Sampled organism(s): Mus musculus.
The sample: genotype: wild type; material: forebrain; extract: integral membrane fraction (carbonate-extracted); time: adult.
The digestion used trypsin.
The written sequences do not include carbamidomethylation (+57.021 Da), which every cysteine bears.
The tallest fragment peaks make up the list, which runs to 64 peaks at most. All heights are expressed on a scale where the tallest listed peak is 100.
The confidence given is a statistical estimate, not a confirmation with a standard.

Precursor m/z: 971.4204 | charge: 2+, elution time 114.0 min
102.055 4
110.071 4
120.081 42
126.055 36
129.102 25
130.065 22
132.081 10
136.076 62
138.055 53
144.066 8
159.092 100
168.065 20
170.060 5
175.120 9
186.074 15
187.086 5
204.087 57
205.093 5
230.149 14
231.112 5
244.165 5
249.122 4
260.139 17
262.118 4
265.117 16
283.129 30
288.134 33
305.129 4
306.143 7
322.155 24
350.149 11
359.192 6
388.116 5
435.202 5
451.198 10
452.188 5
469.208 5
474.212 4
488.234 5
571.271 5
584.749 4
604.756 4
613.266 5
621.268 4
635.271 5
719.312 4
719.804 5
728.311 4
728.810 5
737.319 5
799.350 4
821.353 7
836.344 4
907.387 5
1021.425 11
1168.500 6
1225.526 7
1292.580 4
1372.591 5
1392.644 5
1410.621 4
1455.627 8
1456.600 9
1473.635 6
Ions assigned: y1-H2O 102.06 | F immonium 120.08 | Y immonium 136.08 | W immonium 159.09 | b2 230.15 | internal FT-H2O 231.11 | internal FT 249.12 | internal TW-CO 260.14 | internal NF 262.12 | y2-H2O 265.12 | y2 283.13 | internal TW 288.13 | internal GFT 306.14 | internal WY-CO 322.16 | internal WY 350.15 | b3 359.19 | internal FTW 435.20 | y3-H2O 451.20 | y3 469.21 | b4 488.23 | b5-CH4SO 571.27 | b10(2+) 584.75 | b11(2+) 613.27 | b5 635.27 | b13-H2O(2+) 728.31 | b13-NH3(2+) 728.81 | b13(2+) 737.32 | b14-H2O(2+) 821.35 | b7 836.34 | b8 907.39 | b9 1021.43 | b10 1168.50 | b12 1372.59 | b13-H2O 1455.63 | b13-NH3 1456.60 | b13 1473.64
Call: TKEEM[Oxidation]SNANFGFTWYT
Match probability: 0.99
Modified residues: oxidation on M5
Bond coverage: 12 of 15
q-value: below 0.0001
Protein match: NADH dehydrogenase [ubiquinone] 1 alpha subcomplex subunit 13 (Ndufa13, Q9ERS2)
Precursor neutral mass: 1940.826 Da